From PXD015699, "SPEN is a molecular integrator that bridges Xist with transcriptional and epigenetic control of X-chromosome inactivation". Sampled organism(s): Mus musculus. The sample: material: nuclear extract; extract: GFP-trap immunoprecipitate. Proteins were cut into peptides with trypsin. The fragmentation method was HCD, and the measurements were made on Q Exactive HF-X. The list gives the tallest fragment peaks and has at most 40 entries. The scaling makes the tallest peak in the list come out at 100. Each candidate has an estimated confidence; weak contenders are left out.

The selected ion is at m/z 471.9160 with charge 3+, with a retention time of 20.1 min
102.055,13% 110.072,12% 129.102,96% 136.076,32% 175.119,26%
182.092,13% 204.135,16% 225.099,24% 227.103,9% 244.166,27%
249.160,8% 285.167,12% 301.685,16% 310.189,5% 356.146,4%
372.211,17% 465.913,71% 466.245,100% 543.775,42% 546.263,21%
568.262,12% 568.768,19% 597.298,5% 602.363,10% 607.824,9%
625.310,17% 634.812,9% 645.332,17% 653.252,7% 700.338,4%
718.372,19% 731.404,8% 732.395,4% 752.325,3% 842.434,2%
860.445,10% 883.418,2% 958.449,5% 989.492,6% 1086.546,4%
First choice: QAKPEEELREGK
Certainty: 99%
Chemical formula: C59H100N18O22; Calculated mass: 1412.7260 Da; Precursor mass error: +0.2 ppm; Matched intensity: 62%; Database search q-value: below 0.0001; Source protein: DNA repair and recombination protein RAD54-like (Rad54l, P70270); Taxon: Mus musculus; Residues whose order the peaks leave open: Q1-A2, L8-E10, G11-K12
Ion assignments:
imm(E): 102.055
y1-H2O: 129.102
b2-H2O: 182.092
y2: 204.135
PE internal: 227.103
y5++: 301.685
b3-H2O: 310.189
PEE internal: 356.146
p-H2O+++: 465.913
p-NH3+++: 466.245
y9++: 543.775
b10-NH3++: 597.298
y5: 602.363
y10++: 607.824
b11-H2O++: 625.310
y6: 731.404
y7-H2O: 842.434
y7: 860.445
y8: 989.492
y9: 1086.546